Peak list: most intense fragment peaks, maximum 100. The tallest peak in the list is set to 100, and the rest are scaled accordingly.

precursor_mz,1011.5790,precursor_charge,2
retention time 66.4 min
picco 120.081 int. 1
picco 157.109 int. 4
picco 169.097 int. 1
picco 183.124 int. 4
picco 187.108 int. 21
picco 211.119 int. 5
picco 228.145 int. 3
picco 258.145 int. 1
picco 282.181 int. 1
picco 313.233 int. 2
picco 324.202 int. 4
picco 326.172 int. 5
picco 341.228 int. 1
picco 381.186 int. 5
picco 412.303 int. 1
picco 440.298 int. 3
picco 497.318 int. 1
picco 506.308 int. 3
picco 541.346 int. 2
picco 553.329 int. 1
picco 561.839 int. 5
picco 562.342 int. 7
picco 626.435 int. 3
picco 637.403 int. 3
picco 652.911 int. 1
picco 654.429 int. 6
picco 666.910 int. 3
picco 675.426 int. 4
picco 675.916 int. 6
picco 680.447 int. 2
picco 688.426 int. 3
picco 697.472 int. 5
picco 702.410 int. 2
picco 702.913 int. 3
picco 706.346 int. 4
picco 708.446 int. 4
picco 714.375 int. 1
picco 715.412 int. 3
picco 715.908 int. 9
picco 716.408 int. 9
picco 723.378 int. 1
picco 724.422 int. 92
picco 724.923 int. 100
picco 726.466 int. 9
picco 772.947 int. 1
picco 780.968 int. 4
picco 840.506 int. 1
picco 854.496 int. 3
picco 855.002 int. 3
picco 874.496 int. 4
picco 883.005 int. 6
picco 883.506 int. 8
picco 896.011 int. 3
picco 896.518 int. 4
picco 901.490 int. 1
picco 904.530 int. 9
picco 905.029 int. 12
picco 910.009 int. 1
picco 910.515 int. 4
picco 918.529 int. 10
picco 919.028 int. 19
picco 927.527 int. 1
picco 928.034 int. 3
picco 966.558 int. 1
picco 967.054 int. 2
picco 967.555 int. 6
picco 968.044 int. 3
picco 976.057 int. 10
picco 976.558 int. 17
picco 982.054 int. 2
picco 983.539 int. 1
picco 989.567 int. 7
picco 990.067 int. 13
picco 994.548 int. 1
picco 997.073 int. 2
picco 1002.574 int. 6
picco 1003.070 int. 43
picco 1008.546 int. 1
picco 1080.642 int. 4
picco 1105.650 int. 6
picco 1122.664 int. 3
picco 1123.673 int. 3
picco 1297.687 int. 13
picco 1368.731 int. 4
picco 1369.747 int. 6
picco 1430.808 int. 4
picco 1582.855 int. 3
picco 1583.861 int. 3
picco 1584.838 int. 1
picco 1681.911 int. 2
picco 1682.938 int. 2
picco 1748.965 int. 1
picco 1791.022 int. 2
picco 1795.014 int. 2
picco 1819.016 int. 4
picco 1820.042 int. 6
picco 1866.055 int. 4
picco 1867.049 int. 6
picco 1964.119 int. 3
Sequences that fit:
1. RAIVTLAPGSRPIDLFGAPA	confident
Molecular formula: C92H152N26O25 | Mass error: +0.6 ppm | Share of listed intensity explained: 73% | Backbone bonds with an ion: 15 of 19 | Protein: Large ribosomal subunit protein uL23 (rplW, P9WHB9) | Location: 81-100 | Neutral mass: 2021.143 Da | Stretches of unproven order: P8-R11, P12-I13
Peak labels: y2 (187.108); y3 (258.145); y13 (1297.687); y14 (1368.731); y16 (1582.855); y17 (1681.911); y18 (1795.014); y19 (1866.055); b2 (228.145); b3 (341.228); b4 (440.298); b5 (541.346); b6 (654.429); b11 (1122.664); b11 2+ (561.839); b13 2+ (666.910); b14 2+ (724.422); b15 2+ (780.968); b16 2+ (854.496); b17 2+ (883.005); b18 2+ (918.529); b19 2+ (967.054); y2-H2O (169.097); b2-NH3 (211.119); b3-NH3 (324.202); b6-NH3 (637.403); b7-NH3 (708.446); b11-NH3 (1105.650); b11-NH3 2+ (553.329); b14-NH3 (1430.808); b14-H2O 2+ (715.412); b14-NH3 2+ (715.908); b17-NH3 2+ (874.496); b18-NH3 (1819.016); b18-NH3 2+ (910.009); a3 (313.233); a4 (412.303); a6 (626.435); prec-H2O 2+ (1002.574); prec-NH3 2+ (1003.070); int. LAP (282.181); int. PID (326.172); imm F (120.081); b14-NH3 2+ isotope (716.408); b14 2+ isotope (724.923); b16 2+ isotope (855.002); b17 2+ isotope (883.506); b18 2+ isotope (919.028); b11 isotope (1123.673); y14 isotope (1369.747); y16 isotope (1583.861); y16 2nd isotope (1584.838); y17 isotope (1682.938); b18-NH3 isotope (1820.042); y19 isotope (1867.049)

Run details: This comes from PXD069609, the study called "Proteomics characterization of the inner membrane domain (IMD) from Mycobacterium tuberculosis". Species of origin: Mycobacterium tuberculosis TBR27. Conditions of this sample: material: inner membrane domain fraction; medium: Middlebrook 7H9 with OADC. Proteins were digested with trypsin. Mass spectrometer: Q Exactive.